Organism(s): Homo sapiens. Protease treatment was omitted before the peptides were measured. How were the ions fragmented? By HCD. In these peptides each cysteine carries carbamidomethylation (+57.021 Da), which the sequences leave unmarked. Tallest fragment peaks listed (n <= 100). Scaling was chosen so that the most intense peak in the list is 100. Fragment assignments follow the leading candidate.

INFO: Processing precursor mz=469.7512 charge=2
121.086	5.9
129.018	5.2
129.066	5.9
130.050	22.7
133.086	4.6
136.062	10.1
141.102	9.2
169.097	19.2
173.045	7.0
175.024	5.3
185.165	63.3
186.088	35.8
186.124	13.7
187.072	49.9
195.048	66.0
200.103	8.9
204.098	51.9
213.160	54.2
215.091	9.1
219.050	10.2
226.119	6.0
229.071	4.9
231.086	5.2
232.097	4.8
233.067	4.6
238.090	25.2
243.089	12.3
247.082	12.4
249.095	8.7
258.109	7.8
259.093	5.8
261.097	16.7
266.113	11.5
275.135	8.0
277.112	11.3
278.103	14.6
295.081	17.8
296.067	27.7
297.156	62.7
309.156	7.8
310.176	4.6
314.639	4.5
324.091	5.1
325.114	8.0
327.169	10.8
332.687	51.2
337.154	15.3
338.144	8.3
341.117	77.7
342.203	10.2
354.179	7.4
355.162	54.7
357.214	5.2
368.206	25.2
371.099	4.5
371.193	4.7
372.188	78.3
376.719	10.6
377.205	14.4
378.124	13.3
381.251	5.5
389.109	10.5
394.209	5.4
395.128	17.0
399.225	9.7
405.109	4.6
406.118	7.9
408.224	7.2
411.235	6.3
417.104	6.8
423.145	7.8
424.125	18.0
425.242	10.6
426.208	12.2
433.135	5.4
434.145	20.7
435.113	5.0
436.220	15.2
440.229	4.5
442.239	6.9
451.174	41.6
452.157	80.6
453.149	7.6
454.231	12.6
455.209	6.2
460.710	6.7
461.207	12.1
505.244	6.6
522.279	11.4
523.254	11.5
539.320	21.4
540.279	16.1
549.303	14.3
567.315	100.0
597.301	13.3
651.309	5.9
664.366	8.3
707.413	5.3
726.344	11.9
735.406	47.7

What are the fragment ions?
567.32 -> b6; 372.19 -> y4; 185.17 -> a2; 297.16 -> internal PAQ; 355.16 -> y4-NH3; 213.16 -> b2; 204.10 -> y2; 187.07 -> y2-NH3; 735.41 -> b8; 186.09 -> y2-H2O; 539.32 -> a6; 540.28 -> y6; 549.30 -> b6-H2O; 597.30 -> y7; 726.34 -> y8; 523.25 -> y6-NH3; 342.20 -> b3; 399.23 -> b4; 664.37 -> b7; 275.14 -> y3; 258.11 -> y3-NH3; 354.18 -> y4-H2O; 226.12 -> internal GPA; 707.41 -> a8

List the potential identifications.
VLEGPAPAQG
Confidence in the match: confident

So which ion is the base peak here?
m/z 567.315 is labelled b6, which refers to the first 6 residues (VLEGPA), charge 1+.